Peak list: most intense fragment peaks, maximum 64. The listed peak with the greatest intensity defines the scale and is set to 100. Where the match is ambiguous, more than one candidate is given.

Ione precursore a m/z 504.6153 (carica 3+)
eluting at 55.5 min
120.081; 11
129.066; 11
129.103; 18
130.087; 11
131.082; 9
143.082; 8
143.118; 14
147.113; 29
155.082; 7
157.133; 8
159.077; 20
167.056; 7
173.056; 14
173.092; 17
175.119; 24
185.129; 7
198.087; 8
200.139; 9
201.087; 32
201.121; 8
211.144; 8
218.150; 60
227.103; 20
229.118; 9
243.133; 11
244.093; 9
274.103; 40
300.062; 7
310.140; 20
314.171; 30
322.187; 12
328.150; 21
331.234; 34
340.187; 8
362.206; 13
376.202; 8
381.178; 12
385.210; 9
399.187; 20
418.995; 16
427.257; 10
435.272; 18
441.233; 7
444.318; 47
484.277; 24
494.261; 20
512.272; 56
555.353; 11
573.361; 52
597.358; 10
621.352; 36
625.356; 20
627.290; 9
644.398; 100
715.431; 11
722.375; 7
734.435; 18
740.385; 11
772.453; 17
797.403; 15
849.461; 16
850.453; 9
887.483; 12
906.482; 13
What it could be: {"LPETALDGAAELLAK": "99%"}
Modifications: none | Molecular formula: C67H114N16O23 | Mass error: -0.1 ppm | Bonds covered: 13 of 14 | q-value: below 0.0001 | Precursor neutral mass: 1510.824 Da | Residues the ladder does not order: L1-P2
Peaks accounted for:
644.398: y6
218.150: y2
512.272: b5
573.361: y5
444.318: y4
331.234: y3
201.087: int. AE
314.171: int. AEL
147.113: y1
484.277: a5
328.150: int. PET
227.103: int. PE
494.261: b5-H2O
310.140: int. PET-H2O
625.356: b6
399.187: int. PETA
129.103: y1-H2O
173.092: int. TA
772.453: y8
797.403: b8
173.056: int. DG
887.483: y9
715.431: y7
740.385: b7
243.133: int. EL
130.087: y1-NH3
555.353: y5-H2O
129.066: int. GA
427.257: int. AELL
597.358: a6
200.139: y2-H2O
229.118: int. LD
385.210: int. AAEL
244.093: int. DGA
211.144: b2
201.121: y2-NH3
157.133: int. AL-CO
143.082: int. AA
340.187: b3
185.129: int. AL
441.233: b4
155.082: int. TA-H2O
722.375: b7-H2O

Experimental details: The analysed material came from Frankia alni ACN14a. Proteins were subjected to digestion with trypsin. Run on Q Exactive.